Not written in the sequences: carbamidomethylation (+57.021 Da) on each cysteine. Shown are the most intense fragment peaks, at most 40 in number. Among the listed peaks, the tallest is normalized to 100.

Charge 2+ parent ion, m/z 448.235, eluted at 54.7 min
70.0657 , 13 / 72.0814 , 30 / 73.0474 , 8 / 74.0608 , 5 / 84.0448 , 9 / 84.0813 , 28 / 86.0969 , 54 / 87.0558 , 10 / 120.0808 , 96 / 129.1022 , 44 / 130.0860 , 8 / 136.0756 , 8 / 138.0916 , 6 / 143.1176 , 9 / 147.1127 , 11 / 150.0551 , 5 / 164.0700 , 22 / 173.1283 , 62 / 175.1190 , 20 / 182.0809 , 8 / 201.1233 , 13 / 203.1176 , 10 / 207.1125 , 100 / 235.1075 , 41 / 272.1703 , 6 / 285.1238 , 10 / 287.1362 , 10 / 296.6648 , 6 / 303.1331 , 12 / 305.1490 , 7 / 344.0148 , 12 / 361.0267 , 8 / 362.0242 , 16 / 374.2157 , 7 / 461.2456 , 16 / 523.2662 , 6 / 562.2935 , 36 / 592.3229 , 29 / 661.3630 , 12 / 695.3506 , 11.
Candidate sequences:
1) SFVTSGAAR	firm
Modified residues: none | Monoisotopic mass: 894.4559 Da | Backbone bonds with an ion: 5 of 8 | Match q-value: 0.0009 | Measured neutral mass: 894.455 Da | Order not fixed by the main ion series: S1-F2, G6-A8
Peak annotations:
175.12,y1 +R
374.22,y4 +GAA
461.25,y5 +S
562.29,y6 +T
661.36,y7 +V
235.11,b2 +SF
207.11,a2
173.13,int(VT-CO)
201.12,int(VT)
287.14,int(SGAA)
72.08,imm V
74.06,imm T
120.08,imm F

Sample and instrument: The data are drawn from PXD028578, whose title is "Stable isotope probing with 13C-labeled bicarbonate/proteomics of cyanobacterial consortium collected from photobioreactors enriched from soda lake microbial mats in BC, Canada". The sample comes from Phormidium sp. OSCR. Sample details: material: cell pellet; treatment: 13C-bicarbonate (2% 13C); setting: stirred photobioreactor, 16:8 h light:dark. The peptides result from digestion with trypsin. Spectra were recorded on Q Exactive using HCD fragmentation.